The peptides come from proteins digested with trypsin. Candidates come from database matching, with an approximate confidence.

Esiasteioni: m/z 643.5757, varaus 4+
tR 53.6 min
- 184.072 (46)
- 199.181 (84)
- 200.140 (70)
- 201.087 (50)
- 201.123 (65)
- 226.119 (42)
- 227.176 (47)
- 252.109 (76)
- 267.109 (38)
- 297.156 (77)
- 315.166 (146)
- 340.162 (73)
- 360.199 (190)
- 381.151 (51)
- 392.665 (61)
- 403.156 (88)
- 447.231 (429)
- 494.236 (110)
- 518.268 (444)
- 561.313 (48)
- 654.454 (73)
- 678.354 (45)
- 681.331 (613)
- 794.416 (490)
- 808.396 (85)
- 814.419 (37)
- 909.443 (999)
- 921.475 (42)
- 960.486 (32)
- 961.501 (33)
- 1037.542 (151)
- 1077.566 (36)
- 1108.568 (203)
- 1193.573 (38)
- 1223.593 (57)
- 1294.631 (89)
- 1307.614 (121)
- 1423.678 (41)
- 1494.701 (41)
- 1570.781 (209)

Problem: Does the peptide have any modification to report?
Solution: Modifications to report: none.

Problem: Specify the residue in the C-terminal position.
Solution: That is arginine (R).

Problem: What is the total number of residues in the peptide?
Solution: The peptide is 25 residues long.

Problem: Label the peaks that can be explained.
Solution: 199.181 [internal II-CO] | 200.140 [internal AK] | 201.087 [internal AE] | 201.123 [internal SI] | 227.176 [internal II] | 252.109 [internal NH] | 267.109 [internal HE] | 297.156 [internal NSI-H2O] | 315.166 [internal NSI] | 340.162 [b4-H2O] | 360.199 [y4] | 381.151 [internal NHE] | 447.231 [y5] | 494.236 [internal INHE] | 518.268 [y6] | 681.331 [y7] | 794.416 [y8] | 909.443 [y9] | 1037.542 [y10] | 1077.566 [b10] | 1108.568 [y11] | 1223.593 [y12] | 1294.631 [y13] | 1423.678 [y14]

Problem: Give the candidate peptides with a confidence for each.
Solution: GVNSIINHELAEADAKDLYASGAGR, secure, 99%

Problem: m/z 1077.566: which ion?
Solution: The ion b10 accounts for m/z 1077.566: the first 10 residues (GVNSIINHEL), charge 1+.

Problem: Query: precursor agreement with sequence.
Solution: The error is +0.5 ppm, given a calculated m/z of 643.5754.